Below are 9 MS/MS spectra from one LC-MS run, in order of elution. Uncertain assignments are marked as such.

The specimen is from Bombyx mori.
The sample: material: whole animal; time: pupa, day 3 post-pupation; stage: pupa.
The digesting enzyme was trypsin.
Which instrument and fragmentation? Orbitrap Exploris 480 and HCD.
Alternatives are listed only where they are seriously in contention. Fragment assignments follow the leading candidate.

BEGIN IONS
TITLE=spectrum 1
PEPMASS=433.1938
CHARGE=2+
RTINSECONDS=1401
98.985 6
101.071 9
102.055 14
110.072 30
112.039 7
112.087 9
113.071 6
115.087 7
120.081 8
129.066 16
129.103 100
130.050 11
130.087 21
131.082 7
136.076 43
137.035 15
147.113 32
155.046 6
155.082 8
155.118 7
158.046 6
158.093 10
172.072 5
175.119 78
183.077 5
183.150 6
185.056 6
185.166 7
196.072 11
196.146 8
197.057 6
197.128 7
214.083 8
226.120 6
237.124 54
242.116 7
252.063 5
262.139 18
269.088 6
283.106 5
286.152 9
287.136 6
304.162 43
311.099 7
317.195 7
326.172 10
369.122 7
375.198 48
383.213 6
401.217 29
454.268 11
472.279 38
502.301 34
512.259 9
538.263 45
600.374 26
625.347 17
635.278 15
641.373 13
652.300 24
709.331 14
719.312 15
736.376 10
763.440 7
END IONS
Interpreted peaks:
mz,ion
175.119,y1 +R
304.162,y2 +E
375.198,y3 +A
538.263,y4 +Y
709.331,y6 +GN
214.083,b2 +(ac)-NG
158.093,y1-NH3
286.152,y2-H2O
287.136,y2-NH3
635.278,y5-NH3
196.072,b2-H2O
197.057,b2-NH3
311.099,b3-NH3
129.066,a1
102.055,immonium E
112.087,immonium R-NH3
136.076,immonium Y
Possible peptides:
#1 (ac)-NGNYAER (fairly confident)

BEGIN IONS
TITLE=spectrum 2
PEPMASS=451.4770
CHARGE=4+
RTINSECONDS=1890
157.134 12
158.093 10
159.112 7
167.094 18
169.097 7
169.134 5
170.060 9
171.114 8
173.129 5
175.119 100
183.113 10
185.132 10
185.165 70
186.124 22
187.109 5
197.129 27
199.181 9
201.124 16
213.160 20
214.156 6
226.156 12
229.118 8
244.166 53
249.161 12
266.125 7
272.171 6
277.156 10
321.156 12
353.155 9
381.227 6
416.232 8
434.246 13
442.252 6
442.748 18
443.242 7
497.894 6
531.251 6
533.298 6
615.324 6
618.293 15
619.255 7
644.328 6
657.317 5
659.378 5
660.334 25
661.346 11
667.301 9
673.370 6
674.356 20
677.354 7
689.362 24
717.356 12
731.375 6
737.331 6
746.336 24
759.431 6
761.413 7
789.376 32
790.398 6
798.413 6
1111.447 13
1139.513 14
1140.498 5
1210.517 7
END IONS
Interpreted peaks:
mz,ion
244.166,y2 +PK
381.227,y3 +H
615.324,y5 +YA
1139.513,y9
667.301,y10 2+ +H(cam)
746.336,y12 2+ +SA
497.894,y12 3+
213.160,b2 +VL
226.156,y2-H2O
737.331,y12-H2O 2+
185.165,a2
353.155,int(SAH(cam))
Possible peptides:
#1 VLVSAH(cam)HEEEYAHPK (tentative)
#2 VLVSAHH(cam)EEEYAHPK (doubtful)
These differ only in where the modification sits.

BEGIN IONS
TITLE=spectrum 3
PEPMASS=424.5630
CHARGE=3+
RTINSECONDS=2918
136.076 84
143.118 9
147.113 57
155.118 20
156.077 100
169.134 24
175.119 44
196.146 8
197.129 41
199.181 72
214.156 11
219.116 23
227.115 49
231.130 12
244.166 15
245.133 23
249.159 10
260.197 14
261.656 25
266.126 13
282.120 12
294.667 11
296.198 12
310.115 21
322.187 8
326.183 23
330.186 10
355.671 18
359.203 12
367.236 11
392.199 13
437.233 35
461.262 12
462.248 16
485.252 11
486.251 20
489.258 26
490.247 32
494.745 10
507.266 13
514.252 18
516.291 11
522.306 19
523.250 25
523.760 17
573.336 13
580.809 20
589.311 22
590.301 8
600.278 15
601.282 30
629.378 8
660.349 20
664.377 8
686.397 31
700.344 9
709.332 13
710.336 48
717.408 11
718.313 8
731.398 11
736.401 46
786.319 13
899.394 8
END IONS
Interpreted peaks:
mz,ion
147.113,y1 +K
260.197,y2 +L
573.336,y5 +NQA
736.401,y6 +Y
437.233,y7 2+ +H
494.745,y8 2+ +N(deam)
199.181,a2
310.115,int(GN(deam)H)
136.076,immonium Y
Possible peptides:
#1 LIGN(deam)HYNQALK (confident)

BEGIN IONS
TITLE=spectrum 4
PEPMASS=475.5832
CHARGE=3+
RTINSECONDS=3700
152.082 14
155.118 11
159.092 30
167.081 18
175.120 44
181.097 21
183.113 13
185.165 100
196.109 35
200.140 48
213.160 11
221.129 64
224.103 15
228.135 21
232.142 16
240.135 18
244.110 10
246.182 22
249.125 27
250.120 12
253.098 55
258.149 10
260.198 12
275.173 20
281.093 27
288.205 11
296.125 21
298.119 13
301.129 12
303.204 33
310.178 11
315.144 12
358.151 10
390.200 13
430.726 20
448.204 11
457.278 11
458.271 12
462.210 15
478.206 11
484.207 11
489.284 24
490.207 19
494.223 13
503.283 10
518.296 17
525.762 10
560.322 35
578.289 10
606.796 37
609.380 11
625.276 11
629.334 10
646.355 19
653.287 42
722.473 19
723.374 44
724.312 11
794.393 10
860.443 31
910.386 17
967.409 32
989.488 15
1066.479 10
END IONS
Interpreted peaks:
mz,ion
246.182,y2 +VK
303.204,y3 +G
489.284,y4 +W
560.322,y5 +A
860.443,y7 +HY
430.726,y7 2+
989.488,y8 +E
578.289,y10 2+ +S(-h2o)P
606.796,y11 2+ +G
213.160,b2 +VI
185.165,a2
224.103,int(GS(-h2o)P)
240.135,int(IGS(-h2o))
296.125,int(S(-h2o)PE)
315.144,int(AWG)
159.092,immonium W
Possible peptides:
#1 VIGS(-h2o)PEHYAWGVK (leaning)
#2 VIGSPE(-h2o)HYAWGVK (doubtful)
These differ only in where the modification sits.

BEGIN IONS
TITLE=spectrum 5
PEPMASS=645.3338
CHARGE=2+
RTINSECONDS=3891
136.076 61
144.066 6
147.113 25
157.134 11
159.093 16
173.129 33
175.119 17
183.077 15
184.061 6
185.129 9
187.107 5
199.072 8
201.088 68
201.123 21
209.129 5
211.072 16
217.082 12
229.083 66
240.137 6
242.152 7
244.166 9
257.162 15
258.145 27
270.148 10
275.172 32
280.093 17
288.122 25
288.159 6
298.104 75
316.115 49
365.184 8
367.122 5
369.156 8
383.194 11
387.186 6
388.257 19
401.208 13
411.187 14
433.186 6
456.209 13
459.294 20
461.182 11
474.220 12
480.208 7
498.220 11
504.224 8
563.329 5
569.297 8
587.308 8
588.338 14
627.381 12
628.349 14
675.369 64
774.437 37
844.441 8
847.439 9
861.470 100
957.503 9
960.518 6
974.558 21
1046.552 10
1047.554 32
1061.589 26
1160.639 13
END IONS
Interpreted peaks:
mz,ion
147.113,y1 +K
275.172,y2 +Q
388.257,y3 +I
459.294,y4 +A
588.338,y5 +E
675.369,y6 +S
774.437,y7 +V
861.470,y8 +S
974.558,y9 +L
1061.589,y10 +S
229.083,b2 +(ac)-GE
316.115,b3 +S
257.162,y2-H2O
258.145,y2-NH3
844.441,y8-NH3
587.308,y11-NH3 2+
211.072,b2-H2O
298.104,b3-H2O
411.187,b4-H2O
498.220,b5-H2O
201.088,a2
288.122,a3
157.134,int(AI-CO)
173.129,int(SL-CO)
185.129,int(AI)
187.107,int(SV)
199.072,int(ES-H2O)
201.123,int(SL)
217.082,int(ES)
242.152,int(IQ)
270.148,int(SLS-H2O)
288.159,int(SLS)
387.186,int(VSEA)
401.208,int(SEAI)
Possible peptides:
#1 (ac)-GESLSVSEAIQK (fairly confident)

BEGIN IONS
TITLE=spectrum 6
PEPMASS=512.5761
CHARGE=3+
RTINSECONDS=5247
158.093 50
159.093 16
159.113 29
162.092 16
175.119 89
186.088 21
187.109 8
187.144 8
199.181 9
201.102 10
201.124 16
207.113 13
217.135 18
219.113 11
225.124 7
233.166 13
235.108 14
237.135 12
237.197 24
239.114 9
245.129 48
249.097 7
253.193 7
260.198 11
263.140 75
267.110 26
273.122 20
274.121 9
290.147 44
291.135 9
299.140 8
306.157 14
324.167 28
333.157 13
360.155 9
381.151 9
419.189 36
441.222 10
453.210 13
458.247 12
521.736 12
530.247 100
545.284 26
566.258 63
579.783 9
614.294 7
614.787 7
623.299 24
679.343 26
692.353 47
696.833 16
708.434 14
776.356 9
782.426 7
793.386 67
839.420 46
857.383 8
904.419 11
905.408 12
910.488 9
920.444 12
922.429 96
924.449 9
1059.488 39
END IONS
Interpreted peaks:
mz,ion
175.119,y1 +R
290.147,y2 +D
419.189,y3 +E
566.258,y4 +F
679.343,y5 +L
793.386,y6 +N
922.429,y7 +E
1059.488,y8 +H
530.247,y8 2+
579.783,y9 2+ +V
623.299,y10 2+ +S
696.833,y11 2+ +F
291.135,b2 +(ac)-TF
614.294,b5 +SVH
857.383,b7 +EN
158.093,y1-NH3
776.356,y6-NH3
904.419,y7-H2O
905.408,y7-NH3
453.210,y7-NH3 2+
521.736,y8-NH3 2+
273.122,b2-H2O
360.155,b3-H2O
614.787,b10-H2O 2+
263.140,a2
159.113,int(SV-CO)
187.109,int(SV)
207.113,int(FS-CO)
235.108,int(FS)
237.135,int(VH)
239.114,int(HE-CO)
249.097,int(HE-H2O)
267.110,int(HE)
306.157,int(SVH-H2O)
324.167,int(SVH)
381.151,int(HEN)
Possible peptides:
#1 (ac)-TFSVHENLFEDR (fairly confident)

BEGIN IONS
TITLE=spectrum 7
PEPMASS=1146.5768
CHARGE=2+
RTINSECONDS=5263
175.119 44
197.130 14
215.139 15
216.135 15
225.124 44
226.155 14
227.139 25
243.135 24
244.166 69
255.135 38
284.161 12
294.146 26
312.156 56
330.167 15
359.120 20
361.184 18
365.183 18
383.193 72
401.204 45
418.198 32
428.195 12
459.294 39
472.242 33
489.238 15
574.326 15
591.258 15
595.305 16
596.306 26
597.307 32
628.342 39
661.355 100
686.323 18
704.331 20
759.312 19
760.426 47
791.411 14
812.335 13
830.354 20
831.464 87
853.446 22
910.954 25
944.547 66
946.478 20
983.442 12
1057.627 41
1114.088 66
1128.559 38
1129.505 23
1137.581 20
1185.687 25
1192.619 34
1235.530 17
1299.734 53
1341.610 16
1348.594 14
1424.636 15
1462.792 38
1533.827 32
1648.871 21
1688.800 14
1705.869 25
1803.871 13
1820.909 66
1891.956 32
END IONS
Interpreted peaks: nothing assigned
Possible peptides: not identified

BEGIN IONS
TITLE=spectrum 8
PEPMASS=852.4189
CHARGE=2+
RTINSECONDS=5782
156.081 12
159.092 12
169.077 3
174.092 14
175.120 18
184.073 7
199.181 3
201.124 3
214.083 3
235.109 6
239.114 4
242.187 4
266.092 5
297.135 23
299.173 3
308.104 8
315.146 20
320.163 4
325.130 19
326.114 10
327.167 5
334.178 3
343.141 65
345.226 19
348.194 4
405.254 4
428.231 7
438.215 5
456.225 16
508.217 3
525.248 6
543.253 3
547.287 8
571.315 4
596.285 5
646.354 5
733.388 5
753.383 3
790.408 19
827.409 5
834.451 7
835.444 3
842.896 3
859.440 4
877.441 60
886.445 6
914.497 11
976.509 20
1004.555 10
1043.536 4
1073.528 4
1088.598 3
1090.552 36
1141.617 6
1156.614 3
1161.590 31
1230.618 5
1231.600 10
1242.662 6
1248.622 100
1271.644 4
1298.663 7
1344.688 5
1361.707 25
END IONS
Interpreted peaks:
mz,ion
175.120,y1 +R
345.226,y3 +AV
547.287,y5 +SD
646.354,y6 +V
733.388,y7 +S
790.408,y8 +G
877.441,y9 +S
976.509,y10 +V
1090.552,y11 +N
1161.590,y12 +A
1248.622,y13 +S
1361.707,y14 +L
343.141,b2 +(ac)-NW
456.225,b3 +L
543.253,b4 +S
827.409,b7 +ANV
1073.528,y11-NH3
1230.618,y13-H2O
1231.600,y13-NH3
1344.688,y14-NH3
325.130,b2-H2O
326.114,b2-NH3
438.215,b3-H2O
525.248,b4-H2O
596.285,b5-H2O
315.146,a2
428.231,a3
201.124,int(LS)
159.092,immonium W
Possible peptides:
#1 (ac)-NWLSANVSGSVSDAVR (leaning)

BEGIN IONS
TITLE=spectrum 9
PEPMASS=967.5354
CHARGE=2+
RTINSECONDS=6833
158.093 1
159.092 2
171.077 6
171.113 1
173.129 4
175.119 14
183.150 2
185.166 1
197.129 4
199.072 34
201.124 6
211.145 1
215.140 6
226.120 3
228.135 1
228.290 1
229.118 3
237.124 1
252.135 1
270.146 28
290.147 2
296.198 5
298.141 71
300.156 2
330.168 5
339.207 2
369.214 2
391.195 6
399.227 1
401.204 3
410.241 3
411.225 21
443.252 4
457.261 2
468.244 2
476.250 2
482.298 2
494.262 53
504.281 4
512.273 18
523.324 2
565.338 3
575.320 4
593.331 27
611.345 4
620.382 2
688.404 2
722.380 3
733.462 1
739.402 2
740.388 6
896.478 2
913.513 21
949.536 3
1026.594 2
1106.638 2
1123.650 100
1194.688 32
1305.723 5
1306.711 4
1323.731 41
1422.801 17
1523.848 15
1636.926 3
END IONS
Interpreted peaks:
mz,ion
175.119,y1 +R
290.147,y2 +D
391.195,y3 +T
504.281,y4 +I
575.320,y5 +A
688.404,y6 +L
913.513,y8 +PQ
1026.594,y9 +L
1123.650,y10 +P
1194.688,y11 +A
1323.731,y12 +E
1422.801,y13 +V
1523.848,y14 +T
1636.926,y15 +L
199.072,b2 +(+26)-DG
298.141,b3 +V
411.225,b4 +L
512.273,b5 +T
611.345,b6 +V
740.388,b7 +E
158.093,y1-NH3
896.478,y8-NH3
1305.723,y12-H2O
1306.711,y12-NH3
494.262,b5-H2O
593.331,b6-H2O
722.380,b7-H2O
171.077,a2
270.146,a3
173.129,int(TV-CO)
183.150,int(PL-CO)
197.129,int(LT-H2O)
201.124,int(TV)
211.145,int(PL)
215.140,int(LT)
226.120,int(PQ)
229.118,int(VE)
300.156,int(VEA)
330.168,int(TVE)
339.207,int(LPQ)
401.204,int(TVEA)
410.241,int(PQLA)
443.252,int(LTVE)
523.324,int(PQLAI)
620.382,int(PLPQLA)
Possible peptides:
#1 (+26)-DGVLTVEAPLPQLAITDR (fairly confident)